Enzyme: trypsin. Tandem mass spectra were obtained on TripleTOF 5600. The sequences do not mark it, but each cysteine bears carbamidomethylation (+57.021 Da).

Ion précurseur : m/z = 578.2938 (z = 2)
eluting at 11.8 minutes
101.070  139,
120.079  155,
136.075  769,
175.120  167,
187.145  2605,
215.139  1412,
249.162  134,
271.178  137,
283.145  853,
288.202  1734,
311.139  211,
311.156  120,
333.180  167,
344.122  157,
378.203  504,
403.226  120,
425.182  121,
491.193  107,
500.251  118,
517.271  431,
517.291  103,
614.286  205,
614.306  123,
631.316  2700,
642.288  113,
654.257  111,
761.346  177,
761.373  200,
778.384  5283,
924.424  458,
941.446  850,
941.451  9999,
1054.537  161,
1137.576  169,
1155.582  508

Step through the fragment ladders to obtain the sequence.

Since the precursor at m/z 578.2938 has charge 2+, its neutral mass is 1154.573 Da.

The y series goes from the C-terminus, and its starting value is water plus a proton (19.018):
y1 175.120: +156.102 = R
y2 288.202: +113.082 = L/I
y3 403.226: +115.024 = D
y4 517.271: +114.045 = N
y5 631.316: +114.045 = N
y6 778.384: +147.068 = F
y7 941.446: +163.062 = Y
y8 1054.537: +113.091 = L/I
From the end of the y ladder to the whole peptide (MH+): 101.04 = T

From a start of one proton (1.007), the b ions read from the N-terminal end:
b2 215.139: +214.132 = possibly L/I + T
b3 378.203: +163.064 = Y

TLYFNNDLR matches; calculated mass 1154.572 Da. Telling L from I takes more than these masses.

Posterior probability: 99%
What each peak is:
175.120: y1
288.202: y2
403.226: y3
517.271: y4
631.316: y5
778.384: y6
941.446: y7
1054.537: y8
215.139: b2
378.203: b3
271.178: y2-NH3
500.251: y4-NH3
614.286: y5-NH3
761.346: y6-NH3
924.424: y7-NH3
187.145: a2
1155.582: precursor
283.145: internal YF-CO
311.139: internal YF
344.122: internal NND
425.182: internal YFN
120.079: immonium F
136.075: immonium Y